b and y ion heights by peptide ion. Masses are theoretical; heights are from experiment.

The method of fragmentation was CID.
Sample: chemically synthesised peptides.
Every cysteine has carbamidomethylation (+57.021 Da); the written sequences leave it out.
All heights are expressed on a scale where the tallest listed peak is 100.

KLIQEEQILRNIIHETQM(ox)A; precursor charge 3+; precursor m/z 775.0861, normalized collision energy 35
(237.090 9) [y2]
(355.270 6) [b3]
(365.149 3) [y3]
(466.197 12) [y4]
(595.239 9) [y5]
(612.372 9) [b5]
(614.809 3) [y10^2]
(626.375 18) [b10^2]
(671.351 9) [y11^2]
(683.396 21) [b11^2]
(727.893 6) [y12^2]
(732.298 55) [y6]
(739.938 100) [b12^2]
(741.414 18) [b6]
(791.922 6) [y13^2]
(796.480 55) [b13^2]
(845.382 15) [y7]
(856.443 24) [y14^2]
(865.010 91) [b14^2]
(869.473 3) [b7]
(920.965 36) [y15^2]
(929.531 88) [b15^2]
(958.466 9) [y8]
(980.055 52) [b16^2]
(982.557 6) [b8]
(984.994 27) [y16^2]
(1041.536 91) [y17^2]
(1044.084 79) [b17^2]
(1072.509 3) [y9]
(1098.078 94) [y18^2]
(1117.602 6) [b18^2]

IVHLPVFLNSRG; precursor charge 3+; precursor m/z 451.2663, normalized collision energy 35
(217.111 2) [y4^2]
(273.653 21) [y5^2]
(280.681 1) [b5^2]
(319.172 12) [y3]
(330.216 8) [b6^2]
(347.188 25) [y6^2]
(350.219 2) [b3]
(396.722 2) [y7^2]
(403.750 46) [b7^2]
(433.215 100) [y4]
(445.248 3) [y8^2]
(460.292 14) [b8^2]
(463.303 3) [b4]
(517.313 13) [b9^2]
(546.299 30) [y5]
(560.355 3) [b5]
(570.320 6) [y10^2]
(619.854 1) [y11^2]
(638.880 3) [b11^2]
(659.424 24) [b6]
(693.368 17) [y6]
(806.492 30) [b7]

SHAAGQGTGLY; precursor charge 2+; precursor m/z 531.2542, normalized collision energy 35
(182.081 42) [y1]
(225.098 3) [b2]
(295.165 9) [y2]
(296.135 5) [b3]
(352.187 7) [y3]
(367.172 11) [b4]
(384.175 8) [b9^2]
(424.194 4) [b5]
(440.717 87) [b10^2]
(453.234 5) [y4]
(487.738 1) [y10^2]
(510.256 18) [y5]
(552.253 24) [b6]
(609.274 7) [b7]
(638.314 3) [y6]
(695.336 10) [y7]
(710.322 22) [b8]
(766.373 3) [y8]
(767.343 36) [b9]
(837.410 2) [y9]
(880.427 100) [b10]

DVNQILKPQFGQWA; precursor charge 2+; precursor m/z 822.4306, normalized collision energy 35
(276.134 11) [y2]
(329.146 1) [b3]
(404.193 2) [y3]
(406.237 1) [b7^2]
(454.764 2) [b8^2]
(457.204 8) [b4]
(461.214 4) [y4]
(481.248 2) [y8^2]
(518.793 3) [b9^2]
(537.790 2) [y9^2]
(570.288 27) [b5]
(592.327 3) [b10^2]
(594.332 1) [y10^2]
(608.283 11) [y5]
(620.838 4) [b11^2]
(658.362 5) [y11^2]
(683.372 47) [b6]
(684.867 25) [b12^2]
(715.383 15) [y12^2]
(736.341 3) [y6]
(764.917 8) [y13^2]
(777.907 100) [b13^2]
(811.467 34) [b7]
(833.394 77) [y7]
(961.489 56) [y8]
(1036.579 15) [b9]
(1074.573 39) [y9]
(1183.647 14) [b10]
(1187.657 9) [y10]
(1240.668 8) [b11]
(1315.716 2) [y11]
(1368.727 26) [b12]

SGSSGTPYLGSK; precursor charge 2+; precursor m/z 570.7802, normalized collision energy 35
(232.093 7) [b3]
(234.145 3) [y2]
(291.166 16) [y3]
(319.125 4) [b4]
(376.146 4) [b5]
(383.211 2) [y7^2]
(404.250 9) [y4]
(477.194 13) [b6]
(498.753 23) [y10^2]
(527.264 2) [y11^2]
(664.366 100) [y6]
(737.310 3) [b8]
(765.414 28) [y7]
(822.436 38) [y8]
(850.394 8) [b9]
(907.416 3) [b10]
(909.468 24) [y9]
(994.448 4) [b11]
(996.500 4) [y10]

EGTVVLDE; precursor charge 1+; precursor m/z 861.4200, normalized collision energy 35
(263.087 5) [y2]
(376.171 8) [y3]
(387.187 14) [b4]
(475.240 33) [y4]
(486.256 67) [b5]
(574.308 6) [y5]
(599.340 83) [b6]
(675.356 8) [y6]
(714.367 100) [b7]
(732.377 5) [y7]

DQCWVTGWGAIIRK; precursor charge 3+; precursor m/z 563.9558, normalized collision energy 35
(244.093 7) [b2]
(404.123 6) [b3]
(450.774 4) [y8^2]
(501.298 11) [y9^2]
(529.382 3) [y4]
(550.832 22) [y10^2]
(600.419 1) [y5]
(643.872 23) [y11^2]
(657.441 2) [y6]
(689.271 2) [b5]
(723.887 100) [y12^2]
(772.377 1) [b13^2]
(900.541 1) [y8]

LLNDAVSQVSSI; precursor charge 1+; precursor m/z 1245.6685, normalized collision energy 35
(533.293 1) [y5]
(620.325 12) [y6]
(626.351 10) [b6]
(713.383 11) [b7]
(719.393 8) [y7]
(790.430 4) [y8]
(841.441 28) [b8]
(905.457 21) [y9]
(940.510 100) [b9]
(1019.500 5) [y10]
(1027.542 34) [b10]
(1114.574 46) [b11]
(1132.584 8) [y11]

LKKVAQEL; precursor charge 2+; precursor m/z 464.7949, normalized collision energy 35
(132.102 1) [y1]
(242.186 25) [b2]
(261.145 10) [y2]
(334.726 5) [b6^2]
(370.281 11) [b3]
(389.203 11) [y3]
(399.248 74) [b7^2]
(408.253 72) [y7^2]
(469.350 4) [b4]
(540.387 15) [b5]
(559.309 11) [y5]
(668.445 30) [b6]
(687.404 100) [y6]
(797.488 10) [b7]
(815.499 12) [y7]

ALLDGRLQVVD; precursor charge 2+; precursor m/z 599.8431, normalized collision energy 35
(185.128 2) [b2]
(233.113 14) [y2]
(298.213 3) [b3]
(332.182 6) [y3]
(413.239 4) [b4]
(434.256 4) [b8^2]
(460.240 3) [y4]
(470.261 6) [b5]
(483.790 79) [b9^2]
(507.783 20) [y9^2]
(533.324 100) [b10^2]
(564.325 1) [y10^2]
(573.324 2) [y5]
(626.362 4) [b6]
(739.446 6) [b7]
(786.447 6) [y7]
(867.505 20) [b8]
(901.474 11) [y8]
(966.573 47) [b9]
(1014.558 7) [y9]

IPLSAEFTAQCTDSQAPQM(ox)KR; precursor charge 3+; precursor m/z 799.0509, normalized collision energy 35
(324.228 3) [b3]
(338.184 3) [y5^2]
(373.703 1) [y6^2]
(411.260 3) [b4]
(481.248 11) [y8^2]
(482.297 4) [b5]
(578.308 3) [y4]
(589.285 1) [y10^2]
(611.340 8) [b6]
(669.300 6) [y11^2]
(675.361 14) [y5]
(733.330 9) [y12^2]
(746.398 9) [y6]
(758.408 4) [b7]
(768.848 13) [y13^2]
(819.372 23) [y14^2]
(859.456 3) [b8]
(892.906 41) [y15^2]
(930.493 3) [b9]
(957.428 39) [y16^2]
(961.488 10) [y8]
(992.946 34) [y17^2]
(1036.462 100) [y18^2]
(1058.552 4) [b10]
(1076.515 3) [y9]
(1093.004 70) [y19^2]
(1111.017 3) [b20^2]
(1141.531 19) [y20^2]
(1337.594 3) [y11]
(1434.657 4) [b13]